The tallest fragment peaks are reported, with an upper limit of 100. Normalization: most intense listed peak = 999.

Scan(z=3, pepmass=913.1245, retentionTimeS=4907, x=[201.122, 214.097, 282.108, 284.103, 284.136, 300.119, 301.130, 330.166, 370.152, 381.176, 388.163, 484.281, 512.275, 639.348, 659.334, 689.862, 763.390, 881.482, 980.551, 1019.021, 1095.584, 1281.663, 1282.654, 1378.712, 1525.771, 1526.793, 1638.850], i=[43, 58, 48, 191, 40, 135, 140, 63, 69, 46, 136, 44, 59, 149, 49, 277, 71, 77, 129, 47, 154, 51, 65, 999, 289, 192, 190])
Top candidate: WNSLEAPDSVLFPWDVK[+114.0429]STYIR
P(correct): 99%
Error: -1.1 ppm
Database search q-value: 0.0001
From protein: Iron-responsive element-binding protein 2 (Ireb2, Q811J3)
Protein positions: 698-719
Protein's organism: Mus musculus
Neutral mass: 2736.352 Da
Peak annotations: 1378.712 [y10] | 1525.771 [y11] | 689.862 [y10 2+] | 284.103 [b2-NH3] | 1638.850 [y12] | 1095.584 [y8] | 639.348 [y5] | 301.130 [b2] | 388.163 [b3] | 300.119 [int(PDS)] | 980.551 [y7] | 881.482 [y6] | 763.390 [y11 2+] | 370.152 [b3-H2O] | 330.166 [int(SLE)] | 512.275 [int(PDSVL)] | 1281.663 [y9] | 282.108 [int(PDS-H2O)] | 1019.021 [y16 2+] | 201.122 [int(SL)]

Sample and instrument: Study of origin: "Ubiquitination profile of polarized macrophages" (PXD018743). Sample organism: Mus musculus. Sample conditions: material: macrophages; treatment: interleukin-4; extract: K-ε-GG ubiquitin remnant peptide enrichment. Digestion: trypsin. Fragment spectra were generated by HCD and measured on Q Exactive.